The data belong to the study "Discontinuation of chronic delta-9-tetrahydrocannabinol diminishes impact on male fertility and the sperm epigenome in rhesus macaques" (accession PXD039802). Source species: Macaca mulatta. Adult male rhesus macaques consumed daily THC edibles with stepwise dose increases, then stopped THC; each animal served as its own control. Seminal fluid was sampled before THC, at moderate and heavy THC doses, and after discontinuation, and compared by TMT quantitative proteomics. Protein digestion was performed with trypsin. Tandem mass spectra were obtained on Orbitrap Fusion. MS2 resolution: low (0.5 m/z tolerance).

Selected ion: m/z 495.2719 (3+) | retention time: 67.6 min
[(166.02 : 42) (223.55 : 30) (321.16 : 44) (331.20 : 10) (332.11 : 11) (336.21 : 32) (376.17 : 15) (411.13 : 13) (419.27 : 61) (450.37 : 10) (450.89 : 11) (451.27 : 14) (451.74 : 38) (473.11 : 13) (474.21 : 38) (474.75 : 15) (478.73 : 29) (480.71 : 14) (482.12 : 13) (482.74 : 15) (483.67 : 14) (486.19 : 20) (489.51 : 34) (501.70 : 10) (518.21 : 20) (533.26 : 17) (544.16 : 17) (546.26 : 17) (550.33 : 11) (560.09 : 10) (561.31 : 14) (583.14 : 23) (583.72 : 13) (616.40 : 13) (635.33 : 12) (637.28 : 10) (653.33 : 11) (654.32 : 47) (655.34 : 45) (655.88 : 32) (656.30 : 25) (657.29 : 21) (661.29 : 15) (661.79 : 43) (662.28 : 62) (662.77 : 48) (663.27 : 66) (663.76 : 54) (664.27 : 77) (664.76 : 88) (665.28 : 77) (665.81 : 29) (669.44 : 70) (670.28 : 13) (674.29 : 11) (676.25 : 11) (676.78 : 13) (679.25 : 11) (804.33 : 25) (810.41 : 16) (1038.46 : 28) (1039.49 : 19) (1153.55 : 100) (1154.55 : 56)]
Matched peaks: y2 331.20 | y4 561.31 | y5 674.29 | y6(2+) 411.13 | y8(2+) 533.26 | b1 419.27 | b3 663.27 | b4 810.41 | b6 1038.46 | b7 1153.55 | a3 635.33 | parent-H2O(3+) 489.51 | b6+i 1039.49 | b7+i 1154.55
Best candidate: (tmtpro)-NPFFLDDRR (99%)
Chemical formula: C61[13C]7H103N17[15N]2O18
Calculated monoisotopic mass: 1482.7904 Da
Cleavages seen: 6 of 8
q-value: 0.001
Organism: Macaca mulatta